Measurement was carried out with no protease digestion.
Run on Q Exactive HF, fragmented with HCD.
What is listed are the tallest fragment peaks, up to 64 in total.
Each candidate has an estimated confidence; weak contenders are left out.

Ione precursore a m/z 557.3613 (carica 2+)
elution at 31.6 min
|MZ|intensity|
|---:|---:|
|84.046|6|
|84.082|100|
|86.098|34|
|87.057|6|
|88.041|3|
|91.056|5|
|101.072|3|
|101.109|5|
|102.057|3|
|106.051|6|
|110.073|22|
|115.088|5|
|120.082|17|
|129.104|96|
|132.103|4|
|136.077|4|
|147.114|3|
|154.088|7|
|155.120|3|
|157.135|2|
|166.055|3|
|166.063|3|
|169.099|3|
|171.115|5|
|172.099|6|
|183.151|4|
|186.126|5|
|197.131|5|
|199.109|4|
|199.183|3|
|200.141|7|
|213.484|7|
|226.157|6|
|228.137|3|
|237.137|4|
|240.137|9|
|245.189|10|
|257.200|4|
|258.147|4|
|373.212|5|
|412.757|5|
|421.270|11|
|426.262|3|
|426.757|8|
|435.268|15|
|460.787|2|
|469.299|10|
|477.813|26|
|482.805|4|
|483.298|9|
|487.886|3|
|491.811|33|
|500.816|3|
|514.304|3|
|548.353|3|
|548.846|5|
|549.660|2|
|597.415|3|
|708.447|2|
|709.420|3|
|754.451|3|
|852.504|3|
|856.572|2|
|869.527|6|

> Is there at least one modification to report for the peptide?
No modification to report.

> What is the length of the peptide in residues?
Its length is 9 residues.

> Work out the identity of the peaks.
m/z 132.103: y(1) +L
m/z 245.189: y(2) +L
m/z 856.572: y(7)
m/z 258.147: b(2) +KE
m/z 514.304: b(4) +QK
m/z 869.527: b(7) +KNI
m/z 435.268: b(7)++
m/z 491.811: b(8)++ +L
m/z 240.137: b(2)-H2O
m/z 852.504: b(7)-NH3
m/z 426.262: b(7)-H2O++
m/z 426.757: b(7)-NH3++
m/z 482.805: b(8)-H2O++
m/z 483.298: b(8)-NH3++
m/z 101.109: a(1)
m/z 548.353: precursor-H2O++
m/z 548.846: precursor-NH3++
m/z 84.046: immonium E-H2O
m/z 84.082: immonium K-NH3
m/z 86.098: immonium L/I
m/z 87.057: immonium N
m/z 101.072: immonium Q
m/z 102.057: immonium E

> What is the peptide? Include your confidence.
1. KEQKKNILL	very high, 99%

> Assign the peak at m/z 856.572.
The peak at m/z 856.572 belongs to y(7), i.e. the last 7 residues (QKKNILL), charge 1+.

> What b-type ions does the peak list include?
b2, b4, b7 and b8.

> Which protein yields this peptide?
E1A-binding protein p400 (EP400, Q96L91), residues 2333 to 2341.

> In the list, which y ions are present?
y1, y2 and y7.